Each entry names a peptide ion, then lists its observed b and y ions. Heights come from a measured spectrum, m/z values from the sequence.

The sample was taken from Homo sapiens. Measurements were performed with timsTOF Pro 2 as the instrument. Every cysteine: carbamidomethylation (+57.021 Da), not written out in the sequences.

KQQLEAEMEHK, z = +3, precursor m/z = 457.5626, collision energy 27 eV
  272.63   53 (y4²⁺)
  385.22   46 (b3)
  413.21   43 (y3)
  498.30   100 (b4)
  544.25   39 (y4)
  544.26   45 (b9²⁺)
  627.35   29 (b5)
  673.30   30 (y5)
  698.38   28 (b6)
  744.33   25 (y6)
  873.38   34 (y7)
  958.47   8 (b8)
  986.46   39 (y8)

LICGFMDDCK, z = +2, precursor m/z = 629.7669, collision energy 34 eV
  227.18   20 (b2)
  307.14   28 (y2)
  387.21   15 (b3)
  422.17   48 (y3)
  537.20   30 (y4)
  668.24   39 (y5)
  815.31   31 (y6)
  872.33   79 (y7)
  1032.36   100 (y8)
  1145.44   11 (y9)

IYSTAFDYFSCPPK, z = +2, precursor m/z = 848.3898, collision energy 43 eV
  341.22   50 (y3)
  501.25   55 (y4)
  536.27   100 (b5)
  588.28   63 (y5)
  735.35   53 (y6)
  798.37   77 (b7)
  898.41   81 (y7)
  1013.44   57 (y8)
  1160.51   37 (y9)
  1332.59   79 (y11)
  1419.62   44 (y12)

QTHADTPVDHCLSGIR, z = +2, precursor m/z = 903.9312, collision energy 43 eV
  345.22   48 (y3)
  367.17   100 (b3)
  438.21   26 (b4)
  553.24   59 (b5)
  705.37   19 (y6)
  842.43   6 (y7)
  850.41   44 (b8)
  957.46   50 (y8)
  965.43   42 (b9)
  1102.49   20 (b10)
  1153.58   31 (y10)
  1254.63   36 (y11)
  1440.69   20 (y13)
  1462.64   6 (b13)

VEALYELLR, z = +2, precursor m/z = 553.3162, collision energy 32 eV
  300.16   33 (b3)
  401.29   16 (y3)
  530.33   61 (y4)
  693.39   100 (y5)
  806.48   51 (y6)
  877.51   51 (y7)
  1006.56   40 (y8)

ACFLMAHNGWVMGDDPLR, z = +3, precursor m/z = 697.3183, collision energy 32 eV
  385.26   68 (y3)
  623.27   58 (b5)
  644.29   63 (b11²⁺)
  672.33   100 (y6)
  734.34   42 (y13²⁺)
  803.37   45 (y7)
  902.44   29 (y8)
  929.94   46 (y16²⁺)
  1145.54   28 (y10)
  1188.51   41 (b10)
  1287.58   39 (b11)

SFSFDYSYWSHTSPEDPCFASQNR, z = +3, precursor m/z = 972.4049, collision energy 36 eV
  584.24   55 (b5)
  660.79   100 (y11²⁺)
  747.30   32 (b6)
  882.39   28 (y7)
  959.91   60 (y16²⁺)
  968.89   55 (b16²⁺)
  979.44   61 (y8)
  1084.96   64 (y18²⁺)
  1094.47   27 (y9)
  1183.47   49 (b9)
  1250.00   73 (b21²⁺)
  1297.54   42 (y21²⁺)
  1320.56   22 (y11)